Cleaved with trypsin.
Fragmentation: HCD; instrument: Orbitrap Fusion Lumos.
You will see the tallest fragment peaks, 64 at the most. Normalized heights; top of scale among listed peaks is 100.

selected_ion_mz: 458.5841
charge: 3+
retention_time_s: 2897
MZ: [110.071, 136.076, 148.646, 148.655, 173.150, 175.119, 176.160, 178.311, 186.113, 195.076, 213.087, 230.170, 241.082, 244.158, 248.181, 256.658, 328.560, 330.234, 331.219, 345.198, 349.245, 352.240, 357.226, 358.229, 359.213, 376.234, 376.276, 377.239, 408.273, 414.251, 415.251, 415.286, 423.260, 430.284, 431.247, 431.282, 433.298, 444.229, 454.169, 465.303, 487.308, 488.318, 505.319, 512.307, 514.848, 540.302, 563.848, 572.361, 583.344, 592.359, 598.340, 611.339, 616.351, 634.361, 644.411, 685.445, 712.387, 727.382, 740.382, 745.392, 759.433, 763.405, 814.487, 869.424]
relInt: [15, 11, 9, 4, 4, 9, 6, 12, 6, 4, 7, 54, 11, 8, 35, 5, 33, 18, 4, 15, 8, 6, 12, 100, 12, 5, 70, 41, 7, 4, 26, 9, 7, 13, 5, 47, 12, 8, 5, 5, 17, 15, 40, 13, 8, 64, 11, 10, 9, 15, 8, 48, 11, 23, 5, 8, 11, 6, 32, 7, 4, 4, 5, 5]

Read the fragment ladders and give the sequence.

The precursor ion (m/z 458.5841, charge 3+) has a neutral mass of 1372.730 Da.

Take water plus a proton (19.018) as the start and read the y series from the C-terminus:
y1 376.276: +357.258 = K(+229.16)
y2 505.319: +129.043 = E
y3 634.361: +129.042 = E
y4 763.405: +129.044 = E
From the last y ion to the whole peptide (MH+): 610.33 = a gap of unknown composition

The b series is read from the N-terminus and starts from a proton (1.007):
b1 377.239: +376.232 = F with the terminal +229.16
b2 540.302: +163.063 = Y
b3 611.339: +71.037 = A
b4 740.382: +129.043 = E
b5 869.424: +129.042 = E
MH+ - H2O - last b ion: 486.30 = a mass that would fit E + K(+229.16)

Matched peptide: [TMT6plex]-FYAEEEK[TMT6plex]. Calculated mass: 1372.728 Da.

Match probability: 99%
Peak assignments: y1 at 376.276, y2 at 505.319, y3 at 634.361, y4 at 763.405, b1 at 377.239, b2 at 540.302, b3 at 611.339, b4 at 740.382, b5 at 869.424, y2-H2O at 487.308, y2-H2O++ at 244.158, y3-H2O at 616.351, y4-H2O at 745.392, a1 at 349.245, a2 at 512.307, a3 at 583.344, a4 at 712.387, imm. Y at 136.076, intact tag at 230.170